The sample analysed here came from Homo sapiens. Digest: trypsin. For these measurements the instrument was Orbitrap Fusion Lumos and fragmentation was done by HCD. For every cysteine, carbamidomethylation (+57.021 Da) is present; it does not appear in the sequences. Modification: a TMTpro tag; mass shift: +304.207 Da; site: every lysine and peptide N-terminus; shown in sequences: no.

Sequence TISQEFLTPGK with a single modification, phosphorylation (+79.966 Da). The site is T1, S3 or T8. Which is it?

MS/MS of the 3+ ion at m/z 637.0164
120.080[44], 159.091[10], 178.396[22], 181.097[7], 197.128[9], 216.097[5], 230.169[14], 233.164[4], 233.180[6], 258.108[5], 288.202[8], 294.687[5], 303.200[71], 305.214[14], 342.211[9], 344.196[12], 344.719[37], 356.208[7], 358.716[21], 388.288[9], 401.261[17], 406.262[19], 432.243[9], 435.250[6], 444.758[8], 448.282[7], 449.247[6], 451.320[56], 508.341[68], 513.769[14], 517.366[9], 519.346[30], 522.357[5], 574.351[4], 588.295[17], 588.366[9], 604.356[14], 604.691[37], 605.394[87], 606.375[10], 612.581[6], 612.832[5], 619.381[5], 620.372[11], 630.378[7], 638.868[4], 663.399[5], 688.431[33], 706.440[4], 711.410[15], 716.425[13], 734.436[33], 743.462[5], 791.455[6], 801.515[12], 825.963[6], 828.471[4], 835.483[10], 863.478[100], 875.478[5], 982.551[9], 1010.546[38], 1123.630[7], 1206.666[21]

So it is T8: TISQEFLT(ph)PGK. The modification must be on T8, not on S3, to fit b4 at 734.436, b5 at 863.478 and b6 at 1010.546. Agreement with b4 at 734.436, b5 at 863.478 and b6 at 1010.546 is found for T8 but not for T1.

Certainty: almost certain, 99%
Matched peaks:
120.08  imm F
216.10  internal-SQ
258.11  internal-QE
294.69  y3-NH3++
303.20  y3++
305.21  tag ion
344.72  y4-H3PO4++
401.26  y5-H3PO4++
406.26  b1
451.32  y1
508.34  y2
519.35  b2
588.37  b3-H2O
604.36  parent-H3PO4+++
605.39  y3
606.38  b3
688.43  y4-H3PO4
706.44  a4
716.43  b4-H2O
734.44  b4
801.52  y5-H3PO4
835.48  a5
863.48  b5
982.55  a6
1010.55  b6
1123.63  b7
1206.67  b8-H3PO4